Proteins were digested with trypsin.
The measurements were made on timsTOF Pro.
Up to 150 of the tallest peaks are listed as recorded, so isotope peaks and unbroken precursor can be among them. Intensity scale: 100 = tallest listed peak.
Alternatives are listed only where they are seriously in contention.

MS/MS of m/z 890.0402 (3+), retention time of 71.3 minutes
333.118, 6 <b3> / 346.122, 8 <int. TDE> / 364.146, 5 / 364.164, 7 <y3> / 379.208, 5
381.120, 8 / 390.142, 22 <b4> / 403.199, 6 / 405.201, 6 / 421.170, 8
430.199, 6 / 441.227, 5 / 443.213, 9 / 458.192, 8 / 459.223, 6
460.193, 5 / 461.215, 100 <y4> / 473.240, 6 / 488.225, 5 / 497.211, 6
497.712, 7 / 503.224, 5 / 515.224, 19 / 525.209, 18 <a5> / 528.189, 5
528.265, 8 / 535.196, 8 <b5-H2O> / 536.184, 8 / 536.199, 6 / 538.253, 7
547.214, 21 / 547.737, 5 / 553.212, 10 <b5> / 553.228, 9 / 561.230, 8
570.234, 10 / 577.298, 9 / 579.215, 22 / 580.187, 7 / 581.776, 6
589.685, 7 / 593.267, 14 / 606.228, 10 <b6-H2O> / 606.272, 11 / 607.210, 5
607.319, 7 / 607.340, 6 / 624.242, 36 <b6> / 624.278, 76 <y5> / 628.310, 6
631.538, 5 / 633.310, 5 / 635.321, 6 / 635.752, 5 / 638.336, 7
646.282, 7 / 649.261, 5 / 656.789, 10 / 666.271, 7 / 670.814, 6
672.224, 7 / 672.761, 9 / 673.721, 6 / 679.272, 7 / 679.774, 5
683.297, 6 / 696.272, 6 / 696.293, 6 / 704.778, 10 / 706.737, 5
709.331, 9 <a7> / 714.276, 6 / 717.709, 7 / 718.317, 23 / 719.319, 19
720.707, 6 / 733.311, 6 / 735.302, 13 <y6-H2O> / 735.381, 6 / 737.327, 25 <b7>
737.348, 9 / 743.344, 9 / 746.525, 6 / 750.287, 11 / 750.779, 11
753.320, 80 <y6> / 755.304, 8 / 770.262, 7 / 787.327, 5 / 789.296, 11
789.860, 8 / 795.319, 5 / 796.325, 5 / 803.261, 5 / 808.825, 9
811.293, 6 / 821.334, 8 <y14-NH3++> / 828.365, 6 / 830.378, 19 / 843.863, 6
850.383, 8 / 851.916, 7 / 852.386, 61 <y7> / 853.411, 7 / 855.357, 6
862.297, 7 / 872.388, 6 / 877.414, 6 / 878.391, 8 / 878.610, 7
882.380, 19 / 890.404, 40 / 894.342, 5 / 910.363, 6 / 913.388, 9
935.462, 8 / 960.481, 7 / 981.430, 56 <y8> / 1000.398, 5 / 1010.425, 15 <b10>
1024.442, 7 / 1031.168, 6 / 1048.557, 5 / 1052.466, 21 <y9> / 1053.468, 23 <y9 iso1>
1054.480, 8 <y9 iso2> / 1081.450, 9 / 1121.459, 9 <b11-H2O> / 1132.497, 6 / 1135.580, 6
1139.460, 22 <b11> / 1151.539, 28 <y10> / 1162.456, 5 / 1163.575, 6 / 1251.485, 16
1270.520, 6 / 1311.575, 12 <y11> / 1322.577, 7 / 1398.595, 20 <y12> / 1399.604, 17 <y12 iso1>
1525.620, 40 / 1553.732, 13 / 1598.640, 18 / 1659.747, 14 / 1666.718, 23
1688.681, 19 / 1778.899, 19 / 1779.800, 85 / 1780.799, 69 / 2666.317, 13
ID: C[+57.0215]TAGYALGTDEMSC[+57.0215]VAEVEYPC[+57.0215]GK (prob. 0.99)
Molecular formula: C110H170N28O41S4
Calculated mass: 2667.0961 Da
Explained intensity: 37%
Bond coverage: 17 of 23
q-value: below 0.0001
Measured neutral mass: 2667.099 Da
Residues the ladder does not order: C1-A3, G8-D10, C22-K24